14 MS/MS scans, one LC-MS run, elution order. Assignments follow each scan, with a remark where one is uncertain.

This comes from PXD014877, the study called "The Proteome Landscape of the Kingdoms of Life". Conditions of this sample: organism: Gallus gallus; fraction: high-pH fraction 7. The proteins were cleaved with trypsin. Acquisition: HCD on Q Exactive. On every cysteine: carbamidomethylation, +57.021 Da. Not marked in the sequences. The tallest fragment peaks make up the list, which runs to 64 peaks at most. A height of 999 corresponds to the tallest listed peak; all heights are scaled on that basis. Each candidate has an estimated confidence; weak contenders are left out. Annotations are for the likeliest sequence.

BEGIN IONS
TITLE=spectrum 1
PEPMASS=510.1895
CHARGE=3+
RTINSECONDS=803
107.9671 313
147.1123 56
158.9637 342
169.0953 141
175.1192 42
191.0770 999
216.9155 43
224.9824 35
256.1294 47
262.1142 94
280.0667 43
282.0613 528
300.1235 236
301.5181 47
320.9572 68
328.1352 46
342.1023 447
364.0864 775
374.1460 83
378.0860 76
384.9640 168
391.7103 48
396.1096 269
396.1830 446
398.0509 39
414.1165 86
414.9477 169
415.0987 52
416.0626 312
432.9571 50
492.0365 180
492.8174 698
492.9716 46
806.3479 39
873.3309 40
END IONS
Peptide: not identified

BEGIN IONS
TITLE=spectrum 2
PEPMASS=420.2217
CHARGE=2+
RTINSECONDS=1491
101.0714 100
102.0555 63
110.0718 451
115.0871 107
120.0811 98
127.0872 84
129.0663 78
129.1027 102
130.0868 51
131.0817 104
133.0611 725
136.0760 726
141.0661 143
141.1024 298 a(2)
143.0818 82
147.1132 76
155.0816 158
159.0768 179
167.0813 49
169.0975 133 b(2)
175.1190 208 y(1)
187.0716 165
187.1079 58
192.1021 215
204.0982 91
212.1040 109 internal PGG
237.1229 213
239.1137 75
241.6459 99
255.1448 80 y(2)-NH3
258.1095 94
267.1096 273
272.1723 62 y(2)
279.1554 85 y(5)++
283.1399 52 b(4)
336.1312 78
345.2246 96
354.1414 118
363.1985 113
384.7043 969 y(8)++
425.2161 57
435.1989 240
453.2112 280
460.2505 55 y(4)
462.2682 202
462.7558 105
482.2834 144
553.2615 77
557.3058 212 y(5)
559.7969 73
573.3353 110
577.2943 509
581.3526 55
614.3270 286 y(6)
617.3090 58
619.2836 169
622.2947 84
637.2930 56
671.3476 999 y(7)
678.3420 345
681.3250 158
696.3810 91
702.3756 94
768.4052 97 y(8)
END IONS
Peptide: APGGPSTPR (0.98)

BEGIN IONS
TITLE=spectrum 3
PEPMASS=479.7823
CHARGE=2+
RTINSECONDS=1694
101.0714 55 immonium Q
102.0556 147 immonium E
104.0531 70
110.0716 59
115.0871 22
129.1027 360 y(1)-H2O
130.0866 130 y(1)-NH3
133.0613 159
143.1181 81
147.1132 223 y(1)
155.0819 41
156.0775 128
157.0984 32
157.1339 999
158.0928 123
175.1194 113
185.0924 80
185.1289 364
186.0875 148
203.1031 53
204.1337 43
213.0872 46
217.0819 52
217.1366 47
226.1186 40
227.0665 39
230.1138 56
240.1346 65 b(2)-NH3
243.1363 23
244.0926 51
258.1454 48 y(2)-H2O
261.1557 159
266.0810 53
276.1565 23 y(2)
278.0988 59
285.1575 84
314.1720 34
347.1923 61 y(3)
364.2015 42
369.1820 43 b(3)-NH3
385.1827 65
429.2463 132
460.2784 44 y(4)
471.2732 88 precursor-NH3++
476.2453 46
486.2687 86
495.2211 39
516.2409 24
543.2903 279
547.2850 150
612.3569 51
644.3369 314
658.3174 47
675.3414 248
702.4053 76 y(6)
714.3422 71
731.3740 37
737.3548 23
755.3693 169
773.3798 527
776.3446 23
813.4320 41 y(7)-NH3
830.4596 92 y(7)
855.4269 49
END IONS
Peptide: KQEIIAEK (0.90)
Apparently also in the isolation window: AIETGGPAGGK [z=2] - b(2) at 185.13, y(2) at 204.13, y(3) at 261.16, b(3) at 314.17, y(5) at 429.25, y(6) at 486.27, y(7) at 543.29, y(8) at 644.34, y(9) at 773.38

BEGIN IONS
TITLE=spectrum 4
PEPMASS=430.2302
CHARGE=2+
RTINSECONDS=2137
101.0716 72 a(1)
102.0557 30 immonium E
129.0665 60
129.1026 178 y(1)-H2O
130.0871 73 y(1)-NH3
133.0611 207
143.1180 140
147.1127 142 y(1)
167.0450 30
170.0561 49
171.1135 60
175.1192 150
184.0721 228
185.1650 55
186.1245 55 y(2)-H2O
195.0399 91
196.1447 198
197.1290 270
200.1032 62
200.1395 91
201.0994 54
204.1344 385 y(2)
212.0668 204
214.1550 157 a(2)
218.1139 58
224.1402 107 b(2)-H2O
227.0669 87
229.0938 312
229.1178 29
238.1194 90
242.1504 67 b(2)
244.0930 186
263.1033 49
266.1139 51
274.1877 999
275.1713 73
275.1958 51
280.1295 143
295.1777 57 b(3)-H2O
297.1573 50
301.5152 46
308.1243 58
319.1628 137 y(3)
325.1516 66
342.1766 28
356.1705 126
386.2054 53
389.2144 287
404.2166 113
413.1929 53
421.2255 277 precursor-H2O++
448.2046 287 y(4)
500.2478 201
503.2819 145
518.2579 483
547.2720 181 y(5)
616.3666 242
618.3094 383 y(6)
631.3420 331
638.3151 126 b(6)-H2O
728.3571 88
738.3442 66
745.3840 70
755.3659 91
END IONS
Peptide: QLAVEDGK (0.98)

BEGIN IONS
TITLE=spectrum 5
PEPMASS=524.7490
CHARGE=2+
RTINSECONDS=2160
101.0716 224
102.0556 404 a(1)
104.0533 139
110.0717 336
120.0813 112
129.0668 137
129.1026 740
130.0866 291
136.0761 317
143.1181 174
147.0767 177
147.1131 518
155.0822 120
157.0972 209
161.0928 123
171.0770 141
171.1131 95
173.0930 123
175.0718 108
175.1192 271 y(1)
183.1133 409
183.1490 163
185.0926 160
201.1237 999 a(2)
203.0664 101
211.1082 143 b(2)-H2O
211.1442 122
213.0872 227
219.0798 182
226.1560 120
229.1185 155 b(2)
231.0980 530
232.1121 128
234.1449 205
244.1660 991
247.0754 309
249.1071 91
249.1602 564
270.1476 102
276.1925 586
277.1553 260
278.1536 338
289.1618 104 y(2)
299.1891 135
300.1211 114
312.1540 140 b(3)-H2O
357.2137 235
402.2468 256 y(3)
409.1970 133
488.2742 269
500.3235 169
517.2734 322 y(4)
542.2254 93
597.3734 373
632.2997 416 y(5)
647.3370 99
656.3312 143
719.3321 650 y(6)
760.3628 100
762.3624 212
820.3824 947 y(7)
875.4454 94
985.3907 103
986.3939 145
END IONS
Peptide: EVTSDDLNR (0.99)

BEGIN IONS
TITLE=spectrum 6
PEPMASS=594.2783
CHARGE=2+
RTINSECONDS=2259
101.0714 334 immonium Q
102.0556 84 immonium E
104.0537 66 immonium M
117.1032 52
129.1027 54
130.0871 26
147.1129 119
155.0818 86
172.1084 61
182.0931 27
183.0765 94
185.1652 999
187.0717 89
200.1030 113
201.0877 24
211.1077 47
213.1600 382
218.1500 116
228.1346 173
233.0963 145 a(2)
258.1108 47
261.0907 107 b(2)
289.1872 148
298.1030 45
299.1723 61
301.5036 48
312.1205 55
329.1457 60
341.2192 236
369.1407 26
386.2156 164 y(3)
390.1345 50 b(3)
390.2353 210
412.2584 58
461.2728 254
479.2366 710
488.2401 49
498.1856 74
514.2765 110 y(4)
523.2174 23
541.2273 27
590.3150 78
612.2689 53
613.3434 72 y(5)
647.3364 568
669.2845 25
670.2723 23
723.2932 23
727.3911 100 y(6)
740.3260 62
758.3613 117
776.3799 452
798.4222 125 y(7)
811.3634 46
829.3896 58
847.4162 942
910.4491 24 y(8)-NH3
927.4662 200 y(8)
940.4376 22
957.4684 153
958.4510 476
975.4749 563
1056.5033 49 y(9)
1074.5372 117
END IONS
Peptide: MEEANVQPNR (0.90)
Apparently also in the isolation window: IVQAEGEATAAK [z=2] - y(1) at 147.11, b(2) at 213.16, y(2) at 218.15, y(3) at 289.19, b(3) at 341.22, y(4) at 390.24, b(4) at 412.26, y(5) at 461.27, y(6) at 590.32, y(7) at 647.34, y(8) at 776.38, y(9) at 847.42, y(10) at 975.47

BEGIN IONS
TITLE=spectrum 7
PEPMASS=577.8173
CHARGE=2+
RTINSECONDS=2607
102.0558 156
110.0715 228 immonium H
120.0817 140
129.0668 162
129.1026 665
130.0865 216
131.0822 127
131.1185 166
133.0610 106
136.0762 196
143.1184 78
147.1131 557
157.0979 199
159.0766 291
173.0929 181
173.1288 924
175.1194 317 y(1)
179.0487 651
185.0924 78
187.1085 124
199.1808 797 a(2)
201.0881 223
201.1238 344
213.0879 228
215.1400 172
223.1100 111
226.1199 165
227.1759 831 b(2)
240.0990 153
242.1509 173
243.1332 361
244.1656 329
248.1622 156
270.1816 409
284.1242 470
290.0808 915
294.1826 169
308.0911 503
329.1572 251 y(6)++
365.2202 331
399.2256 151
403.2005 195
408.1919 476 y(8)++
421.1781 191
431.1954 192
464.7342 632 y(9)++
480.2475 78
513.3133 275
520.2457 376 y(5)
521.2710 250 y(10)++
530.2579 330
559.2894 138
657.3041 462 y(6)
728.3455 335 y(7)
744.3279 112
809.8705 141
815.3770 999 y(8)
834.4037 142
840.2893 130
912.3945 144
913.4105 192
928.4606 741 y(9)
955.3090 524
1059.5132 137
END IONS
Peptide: ILISAHGNSSR (0.98)

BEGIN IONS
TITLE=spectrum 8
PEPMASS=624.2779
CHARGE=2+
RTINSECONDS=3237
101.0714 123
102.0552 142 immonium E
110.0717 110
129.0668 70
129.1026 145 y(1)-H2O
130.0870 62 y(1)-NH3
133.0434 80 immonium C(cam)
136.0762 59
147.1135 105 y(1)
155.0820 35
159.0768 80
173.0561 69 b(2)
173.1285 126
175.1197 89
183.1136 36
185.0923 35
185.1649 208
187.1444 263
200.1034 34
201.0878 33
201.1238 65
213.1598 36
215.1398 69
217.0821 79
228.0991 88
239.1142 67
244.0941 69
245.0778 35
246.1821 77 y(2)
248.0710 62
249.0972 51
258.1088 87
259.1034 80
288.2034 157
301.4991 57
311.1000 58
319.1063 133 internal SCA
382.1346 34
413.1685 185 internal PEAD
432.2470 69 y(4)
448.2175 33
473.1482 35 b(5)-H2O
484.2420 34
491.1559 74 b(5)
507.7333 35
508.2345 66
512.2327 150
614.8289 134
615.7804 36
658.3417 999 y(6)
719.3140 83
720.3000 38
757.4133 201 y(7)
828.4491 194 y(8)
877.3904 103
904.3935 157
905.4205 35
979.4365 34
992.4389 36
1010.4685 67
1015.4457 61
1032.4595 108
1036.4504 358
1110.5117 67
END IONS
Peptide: GDSCAVPEADVK (0.90)

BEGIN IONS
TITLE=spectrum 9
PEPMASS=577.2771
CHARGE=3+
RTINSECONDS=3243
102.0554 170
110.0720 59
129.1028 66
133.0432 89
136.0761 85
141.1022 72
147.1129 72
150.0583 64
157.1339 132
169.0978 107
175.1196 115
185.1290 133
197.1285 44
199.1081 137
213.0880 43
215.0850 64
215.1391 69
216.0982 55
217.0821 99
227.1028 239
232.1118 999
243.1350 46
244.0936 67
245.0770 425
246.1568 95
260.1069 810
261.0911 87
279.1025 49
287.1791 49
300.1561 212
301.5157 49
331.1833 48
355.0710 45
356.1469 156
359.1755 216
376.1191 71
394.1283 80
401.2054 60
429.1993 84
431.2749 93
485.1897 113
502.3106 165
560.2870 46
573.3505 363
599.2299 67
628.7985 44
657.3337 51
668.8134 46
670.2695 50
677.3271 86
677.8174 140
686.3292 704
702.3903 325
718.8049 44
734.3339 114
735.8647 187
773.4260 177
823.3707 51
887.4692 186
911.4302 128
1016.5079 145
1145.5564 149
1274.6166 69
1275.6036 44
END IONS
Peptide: none found

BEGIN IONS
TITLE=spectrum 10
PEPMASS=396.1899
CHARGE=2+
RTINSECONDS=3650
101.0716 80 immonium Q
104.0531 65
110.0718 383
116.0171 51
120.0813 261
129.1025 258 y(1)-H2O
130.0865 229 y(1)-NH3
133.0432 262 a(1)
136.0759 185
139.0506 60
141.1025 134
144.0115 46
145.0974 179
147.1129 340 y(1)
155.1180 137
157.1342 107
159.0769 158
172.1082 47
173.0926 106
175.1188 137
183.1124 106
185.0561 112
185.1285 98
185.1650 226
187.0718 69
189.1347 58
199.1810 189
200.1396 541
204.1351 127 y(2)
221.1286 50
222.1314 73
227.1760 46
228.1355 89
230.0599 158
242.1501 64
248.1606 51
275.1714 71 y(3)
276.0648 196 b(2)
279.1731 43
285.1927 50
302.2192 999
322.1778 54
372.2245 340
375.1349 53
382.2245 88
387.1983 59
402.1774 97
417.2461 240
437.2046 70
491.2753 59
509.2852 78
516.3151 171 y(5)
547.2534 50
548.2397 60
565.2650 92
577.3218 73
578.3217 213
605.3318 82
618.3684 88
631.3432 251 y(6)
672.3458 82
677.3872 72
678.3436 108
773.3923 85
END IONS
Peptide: CDQLAGK (0.80)

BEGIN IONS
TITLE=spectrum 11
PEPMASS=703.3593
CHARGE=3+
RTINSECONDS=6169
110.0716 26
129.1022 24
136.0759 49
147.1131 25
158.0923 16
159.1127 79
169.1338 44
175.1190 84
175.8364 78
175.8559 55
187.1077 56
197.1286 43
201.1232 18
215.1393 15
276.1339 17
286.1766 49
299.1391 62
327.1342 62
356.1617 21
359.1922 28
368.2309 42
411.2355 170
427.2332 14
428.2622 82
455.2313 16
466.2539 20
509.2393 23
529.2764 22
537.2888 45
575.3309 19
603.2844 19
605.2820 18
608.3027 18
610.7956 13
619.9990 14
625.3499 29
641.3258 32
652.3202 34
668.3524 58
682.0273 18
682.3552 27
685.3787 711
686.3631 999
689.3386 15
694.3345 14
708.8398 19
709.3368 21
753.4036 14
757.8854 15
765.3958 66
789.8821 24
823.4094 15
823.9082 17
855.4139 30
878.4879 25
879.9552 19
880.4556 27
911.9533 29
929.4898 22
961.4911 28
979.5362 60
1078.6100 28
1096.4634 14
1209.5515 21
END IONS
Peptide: no reliable match
A peptide near this m/z would explain some peaks: YYVTIIDAPGHR [z=2] - y(1) at 175.12, b(2) at 327.13, y(4) at 466.25, y(5) at 537.29, y(6) at 652.32, y(7) at 765.40, y(8) at 878.49, y(9) at 979.54

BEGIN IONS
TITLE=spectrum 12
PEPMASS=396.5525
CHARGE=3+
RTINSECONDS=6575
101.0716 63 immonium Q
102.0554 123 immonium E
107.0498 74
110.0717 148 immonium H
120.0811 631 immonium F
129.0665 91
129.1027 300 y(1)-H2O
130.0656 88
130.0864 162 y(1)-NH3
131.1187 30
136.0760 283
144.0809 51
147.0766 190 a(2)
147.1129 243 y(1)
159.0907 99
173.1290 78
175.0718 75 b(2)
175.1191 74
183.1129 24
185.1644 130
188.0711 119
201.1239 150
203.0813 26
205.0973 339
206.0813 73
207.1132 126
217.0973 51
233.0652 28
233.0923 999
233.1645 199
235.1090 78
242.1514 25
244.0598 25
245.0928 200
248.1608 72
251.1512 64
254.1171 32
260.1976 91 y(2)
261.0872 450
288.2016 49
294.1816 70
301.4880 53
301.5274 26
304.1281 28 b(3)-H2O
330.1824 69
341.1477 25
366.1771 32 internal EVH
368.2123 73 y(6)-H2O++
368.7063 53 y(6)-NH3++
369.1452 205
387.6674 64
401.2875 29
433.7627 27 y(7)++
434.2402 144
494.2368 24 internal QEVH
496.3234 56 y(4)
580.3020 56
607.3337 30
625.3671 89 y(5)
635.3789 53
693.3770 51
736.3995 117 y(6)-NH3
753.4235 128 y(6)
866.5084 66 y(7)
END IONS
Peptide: SSFLQEVHLK (0.98)

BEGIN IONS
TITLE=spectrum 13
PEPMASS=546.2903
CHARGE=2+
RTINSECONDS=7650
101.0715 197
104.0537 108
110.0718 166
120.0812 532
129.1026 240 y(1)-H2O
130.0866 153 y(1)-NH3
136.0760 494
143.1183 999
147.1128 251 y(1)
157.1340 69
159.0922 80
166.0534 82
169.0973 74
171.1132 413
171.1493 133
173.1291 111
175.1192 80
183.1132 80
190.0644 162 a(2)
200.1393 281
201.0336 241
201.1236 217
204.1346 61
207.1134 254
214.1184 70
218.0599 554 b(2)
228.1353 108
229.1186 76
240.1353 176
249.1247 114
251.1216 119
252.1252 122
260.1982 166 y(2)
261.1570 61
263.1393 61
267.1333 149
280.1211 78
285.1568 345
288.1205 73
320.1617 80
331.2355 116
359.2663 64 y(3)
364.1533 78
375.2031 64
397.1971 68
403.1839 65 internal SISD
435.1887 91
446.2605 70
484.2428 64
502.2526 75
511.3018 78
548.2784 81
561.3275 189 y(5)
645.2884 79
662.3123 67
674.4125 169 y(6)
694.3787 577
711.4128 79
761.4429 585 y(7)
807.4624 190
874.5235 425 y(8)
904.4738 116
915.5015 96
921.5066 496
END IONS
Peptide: GCLSISDVLK (0.98)
Apparently also in the isolation window: AVNLFTDAIK [z=2] - b(2) at 171.11, b(3) at 285.16, y(3) at 331.24, y(4) at 446.26, y(6) at 694.38, y(7) at 807.46, y(8) at 921.51

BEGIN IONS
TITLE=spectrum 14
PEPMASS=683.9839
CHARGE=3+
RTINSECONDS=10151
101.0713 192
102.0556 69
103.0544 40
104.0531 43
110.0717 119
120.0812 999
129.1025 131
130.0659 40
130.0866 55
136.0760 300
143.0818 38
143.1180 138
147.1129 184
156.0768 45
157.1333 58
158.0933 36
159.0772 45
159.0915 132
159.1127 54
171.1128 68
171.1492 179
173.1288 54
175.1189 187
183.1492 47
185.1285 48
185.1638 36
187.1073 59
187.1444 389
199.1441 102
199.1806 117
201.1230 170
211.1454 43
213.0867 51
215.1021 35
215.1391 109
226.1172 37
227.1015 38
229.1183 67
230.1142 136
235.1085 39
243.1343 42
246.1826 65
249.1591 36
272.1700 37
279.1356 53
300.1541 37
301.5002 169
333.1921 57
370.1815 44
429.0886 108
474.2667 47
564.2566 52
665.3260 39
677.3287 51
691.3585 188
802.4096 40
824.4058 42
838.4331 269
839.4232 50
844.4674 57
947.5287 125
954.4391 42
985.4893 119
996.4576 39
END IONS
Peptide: no reliable match